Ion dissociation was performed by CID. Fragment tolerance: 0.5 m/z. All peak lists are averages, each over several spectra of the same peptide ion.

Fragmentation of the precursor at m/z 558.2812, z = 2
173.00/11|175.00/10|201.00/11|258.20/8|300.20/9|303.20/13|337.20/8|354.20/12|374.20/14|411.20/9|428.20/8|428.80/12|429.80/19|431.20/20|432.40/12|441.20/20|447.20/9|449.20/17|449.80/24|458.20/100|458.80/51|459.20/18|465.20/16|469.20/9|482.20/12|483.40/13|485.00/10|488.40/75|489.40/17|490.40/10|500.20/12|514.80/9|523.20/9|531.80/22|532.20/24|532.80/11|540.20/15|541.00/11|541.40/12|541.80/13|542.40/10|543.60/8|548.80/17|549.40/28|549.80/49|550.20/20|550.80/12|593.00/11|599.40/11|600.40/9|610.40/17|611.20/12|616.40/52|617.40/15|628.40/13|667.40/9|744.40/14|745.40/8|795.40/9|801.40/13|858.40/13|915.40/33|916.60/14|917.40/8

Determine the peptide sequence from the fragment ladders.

Neutral precursor mass: 1114.548 Da, from m/z 558.2812 at charge 2+.

y fragments, read from the C-terminus, starting with one water and one proton (19.018):
y1 175.00: +155.98 = R
y2 303.20: +128.20 = K/Q
y3 374.20: +71.00 = A
y4 431.20: +57.00 = G
y5 488.40: +57.20 = G
y6 616.40: +128.00 = K/Q
y7 744.40: +128.00 = K/Q
y8 801.40: +57.00 = G
y9 858.40: +57.00 = G
y10 915.40: +57.00 = G
Subtract the last y ion from the whole peptide (MH+): 200.16 = a gap consistent with A + E, or C + P, or L/I + S, or T + V

b series read N-terminus first; origin at a proton (1.007):
b2 201.00: +199.99 = a gap consistent with A + E, or C + P, or L/I + S, or T + V
b3 258.20: +57.20 = G
b? 500.20: +242.00 = a gap consistent with E + L/I, or K/Q + N
b? 628.40: +128.20 = K/Q

These steps get as far as [199.99]GGG(K/Q)(K/Q)GGA(K/Q)R, leaving the gaps open.

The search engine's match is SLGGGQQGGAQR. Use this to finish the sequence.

The gap of 199.99 is SL, calculated 200.116.
Total: 1114.548 Da calculated, 1114.548 Da from the precursor.

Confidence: secure
Interpreted peaks:
- 175.00: y1+
- 201.00: b2+
- 258.20: b3+
- 303.20: y2+
- 354.20: b5-H2O+
- 374.20: y3+
- 429.80: y9++
- 431.20: y4+
- 458.20: y10++
- 482.20: b6-H2O+
- 488.40: y5+
- 489.40: y5+ M+1
- 500.20: b6+
- 514.80: y11++
- 549.40: p-H2O++
- 616.40: y6+
- 617.40: y6+ M+1
- 628.40: b7+
- 667.40: b8-H2O+
- 744.40: y7+
- 745.40: y7+ M+1
- 795.40: b10-H2O+
- 801.40: y8+
- 858.40: y9+
- 915.40: y10+
- 916.60: y10+ M+1